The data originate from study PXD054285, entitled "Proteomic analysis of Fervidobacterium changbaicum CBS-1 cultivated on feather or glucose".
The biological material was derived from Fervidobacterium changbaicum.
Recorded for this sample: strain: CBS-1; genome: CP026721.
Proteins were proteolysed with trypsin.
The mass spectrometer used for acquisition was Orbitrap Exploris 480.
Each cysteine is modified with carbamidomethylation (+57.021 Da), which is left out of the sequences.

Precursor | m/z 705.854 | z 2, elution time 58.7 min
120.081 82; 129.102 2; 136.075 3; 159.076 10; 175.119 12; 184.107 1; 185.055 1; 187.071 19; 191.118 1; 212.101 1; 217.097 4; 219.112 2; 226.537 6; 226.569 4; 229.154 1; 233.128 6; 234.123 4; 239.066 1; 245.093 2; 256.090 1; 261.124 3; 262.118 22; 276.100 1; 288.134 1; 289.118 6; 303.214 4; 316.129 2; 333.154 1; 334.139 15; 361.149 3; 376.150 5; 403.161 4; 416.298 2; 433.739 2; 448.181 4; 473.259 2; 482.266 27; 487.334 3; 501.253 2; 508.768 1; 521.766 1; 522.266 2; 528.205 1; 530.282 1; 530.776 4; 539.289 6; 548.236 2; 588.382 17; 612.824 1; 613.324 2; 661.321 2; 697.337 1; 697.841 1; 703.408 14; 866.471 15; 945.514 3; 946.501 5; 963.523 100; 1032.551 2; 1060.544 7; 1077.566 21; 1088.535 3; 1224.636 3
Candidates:
1. DAFNPYDTAIKR (99%)
Modifications: none
Formula: C63H95N17O20
Theoretical neutral mass: 1409.6939 Da
Explained intensity: 89%
Bonds covered: 10 of 11
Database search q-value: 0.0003
Observed mass: 1409.693 Da
Order not fixed by the main ion series: D1-A2
Peak assignments:
* 120.08 = imm(F)
* 136.08 = imm(Y)
* 159.08 = a2
* 175.12 = y1
* 184.11 = int NP-28
* 187.07 = b2
* 191.12 = int AF-28
* 212.10 = int NP
* 219.11 = int AF
* 233.13 = int PY-28
* 234.12 = int FN-28
* 261.12 = int PY
* 262.12 = int FN
* 303.21 = y2
* 316.13 = b3-18
* 333.15 = int AFN
* 334.14 = b3
* 376.15 = int PYD
* 416.30 = y3
* 433.74 = y7^2
* 448.18 = b4
* 473.26 = y8-18^2
* 482.27 = y8^2
* 487.33 = y4
* 528.21 = b5-17
* 530.28 = y9-18^2
* 530.78 = y9-17^2
* 539.29 = y9^2
* 548.24 = int PYDTA
* 588.38 = y5
* 612.82 = y10^2
* 661.32 = int PYDTAI
* 697.34 = p-17^2
* 697.84 = p-17^2+i
* 703.41 = y6
* 866.47 = y7
* 945.51 = y8-18
* 946.50 = y8-17
* 963.52 = y8
* 1060.54 = y9-17
* 1077.57 = y9
* 1224.64 = y10